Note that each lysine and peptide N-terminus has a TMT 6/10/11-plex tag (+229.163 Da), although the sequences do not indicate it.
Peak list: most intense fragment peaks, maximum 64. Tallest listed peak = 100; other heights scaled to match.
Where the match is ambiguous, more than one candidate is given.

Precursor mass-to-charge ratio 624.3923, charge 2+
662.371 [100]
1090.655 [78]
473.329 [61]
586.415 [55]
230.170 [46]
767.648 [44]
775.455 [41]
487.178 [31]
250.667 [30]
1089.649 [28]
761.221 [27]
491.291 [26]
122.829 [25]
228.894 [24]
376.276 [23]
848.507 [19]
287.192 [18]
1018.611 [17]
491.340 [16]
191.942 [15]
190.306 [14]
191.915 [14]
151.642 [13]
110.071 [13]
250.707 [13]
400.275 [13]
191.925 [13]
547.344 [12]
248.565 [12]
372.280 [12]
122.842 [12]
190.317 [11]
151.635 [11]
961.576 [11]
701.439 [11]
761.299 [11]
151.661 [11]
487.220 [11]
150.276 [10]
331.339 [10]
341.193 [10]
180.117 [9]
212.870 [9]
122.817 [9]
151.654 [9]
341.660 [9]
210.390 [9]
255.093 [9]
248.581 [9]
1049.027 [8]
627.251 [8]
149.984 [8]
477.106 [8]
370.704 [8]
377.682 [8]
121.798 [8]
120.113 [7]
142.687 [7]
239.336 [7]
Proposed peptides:
#1 GLFDLPK	99%
Bonds covered: 6 of 6
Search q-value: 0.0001
Measured neutral mass: 1246.770 Da
Stretches of unproven order: none
Matched peaks: 662.37 b4, 473.33 y2, 586.42 y3, 230.17 intact tag, 775.46 b5, 376.28 y1, 848.51 y5, 287.19 b1, 400.28 b2, 547.34 b3, 372.28 a2, 701.44 y4

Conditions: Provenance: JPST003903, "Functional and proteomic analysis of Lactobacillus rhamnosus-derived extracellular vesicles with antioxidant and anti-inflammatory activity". organism=Lacticaseibacillus rhamnosus. The study compares the proteomes of naturally secreted extracellular vesicles (EVs) and artificially generated cell-derived vesicles (CDVs) from a water kefir isolate of Lactobacillus rhamnosus. The vesicle types were also compared in antioxidant and anti-inflammatory cell assays. Six samples were TMT 6-plex labelled and pooled into one LC-MS/MS run. Digestion of the proteins employed trypsin. For these spectra the fragmentation method was HCD.